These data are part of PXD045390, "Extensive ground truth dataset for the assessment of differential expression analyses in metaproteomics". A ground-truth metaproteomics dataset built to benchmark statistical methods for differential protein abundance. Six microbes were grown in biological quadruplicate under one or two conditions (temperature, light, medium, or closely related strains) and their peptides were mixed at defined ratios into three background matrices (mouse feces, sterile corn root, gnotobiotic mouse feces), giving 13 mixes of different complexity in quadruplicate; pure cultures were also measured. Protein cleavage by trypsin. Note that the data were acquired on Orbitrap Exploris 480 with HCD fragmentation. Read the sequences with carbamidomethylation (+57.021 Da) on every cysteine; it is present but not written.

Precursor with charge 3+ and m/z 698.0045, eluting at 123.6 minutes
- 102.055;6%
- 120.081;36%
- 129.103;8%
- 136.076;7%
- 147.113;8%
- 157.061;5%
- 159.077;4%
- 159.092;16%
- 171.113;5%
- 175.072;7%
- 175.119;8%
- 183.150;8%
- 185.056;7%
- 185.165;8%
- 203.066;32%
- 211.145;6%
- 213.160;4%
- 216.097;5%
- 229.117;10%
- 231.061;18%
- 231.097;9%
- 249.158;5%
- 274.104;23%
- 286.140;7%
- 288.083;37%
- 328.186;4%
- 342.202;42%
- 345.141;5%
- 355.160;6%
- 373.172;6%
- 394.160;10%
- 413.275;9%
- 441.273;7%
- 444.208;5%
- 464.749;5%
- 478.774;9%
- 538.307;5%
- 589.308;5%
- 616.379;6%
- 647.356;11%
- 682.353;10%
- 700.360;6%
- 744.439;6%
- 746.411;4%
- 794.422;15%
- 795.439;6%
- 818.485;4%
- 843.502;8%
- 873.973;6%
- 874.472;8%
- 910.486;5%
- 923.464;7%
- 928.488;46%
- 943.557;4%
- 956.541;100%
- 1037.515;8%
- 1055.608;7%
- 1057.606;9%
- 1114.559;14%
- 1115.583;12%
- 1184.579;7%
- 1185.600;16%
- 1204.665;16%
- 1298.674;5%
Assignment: DDGLTEYIAWPLEHTFGK
Certainty: probable
Competing matches: none
Molecular formula: C97H138N22O30; Calculated mass: 2090.9949 Da; Precursor mass error: -1.6 ppm; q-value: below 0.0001; Stretches of unproven order: L4-Y7, P11-E13, H14-G17
Matched peaks:
  147.11 y_1
  589.31 y_5
  928.49 y_8
  464.75 y_8^2
  1114.56 y_9
  1185.60 y_10
  1298.67 y_11
  231.06 b_2
  288.08 b_3
  129.10 y_1-H2O
  910.49 y_8-H2O
  203.07 a_2
  286.14 DGL internal
  394.16 TEY internal
  102.06 Imm-E
  120.08 Imm-F
  136.08 Imm-Y
  159.09 Imm-W
Likely also present: GGTGGVLSAPIFNEFMQAAVK (3+), giving b_3 216.10, y_6 647.36, b_9 700.36, y_7 794.42, y_8 923.46, y_10 1184.58